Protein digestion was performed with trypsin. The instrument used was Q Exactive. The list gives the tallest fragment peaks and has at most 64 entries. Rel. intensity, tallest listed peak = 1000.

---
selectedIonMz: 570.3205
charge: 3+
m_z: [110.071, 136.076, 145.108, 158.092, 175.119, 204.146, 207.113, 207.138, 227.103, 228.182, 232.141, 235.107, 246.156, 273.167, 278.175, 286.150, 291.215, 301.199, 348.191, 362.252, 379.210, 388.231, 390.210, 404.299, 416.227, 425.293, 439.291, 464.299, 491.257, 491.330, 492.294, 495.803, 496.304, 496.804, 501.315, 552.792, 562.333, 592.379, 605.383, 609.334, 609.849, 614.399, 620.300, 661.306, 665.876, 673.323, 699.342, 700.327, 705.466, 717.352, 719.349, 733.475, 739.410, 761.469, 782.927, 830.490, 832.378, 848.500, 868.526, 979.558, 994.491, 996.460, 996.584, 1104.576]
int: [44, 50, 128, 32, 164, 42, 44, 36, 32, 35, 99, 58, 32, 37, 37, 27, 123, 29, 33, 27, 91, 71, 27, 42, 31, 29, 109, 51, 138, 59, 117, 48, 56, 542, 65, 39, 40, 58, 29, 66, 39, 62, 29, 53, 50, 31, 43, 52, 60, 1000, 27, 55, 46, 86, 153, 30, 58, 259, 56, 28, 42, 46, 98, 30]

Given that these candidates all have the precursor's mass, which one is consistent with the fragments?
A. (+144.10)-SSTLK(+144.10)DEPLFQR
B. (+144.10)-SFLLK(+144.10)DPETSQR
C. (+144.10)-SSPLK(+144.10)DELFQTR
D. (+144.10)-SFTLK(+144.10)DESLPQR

Option: B; peptide: (+144.10)-SFLLK(+144.10)DPETSQR.

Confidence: almost certain, 99%
Labelled peaks: 175.12: y1, 390.21: y3, 491.26: y4, 620.30: y5, 717.35: y6, 832.38: y7, 1104.58: y8, 552.79: y8^2, 609.33: y9^2, 665.88: y10^2, 739.41: y11^2, 232.14: b1, 379.21: b2, 492.29: b3, 605.38: b4, 439.29: b5^2, 496.80: b6^2, 609.85: b8^2, 158.09: y1-17, 286.15: y2-17, 699.34: y6-18, 700.33: y6-17, 204.15: a1, 464.30: a3, 227.10: int(PE), 388.23: int(K(+144.10)D), 501.32: int(LK(+144.10)D), 614.40: int(LLK(+144.10)D), 145.11: whole tag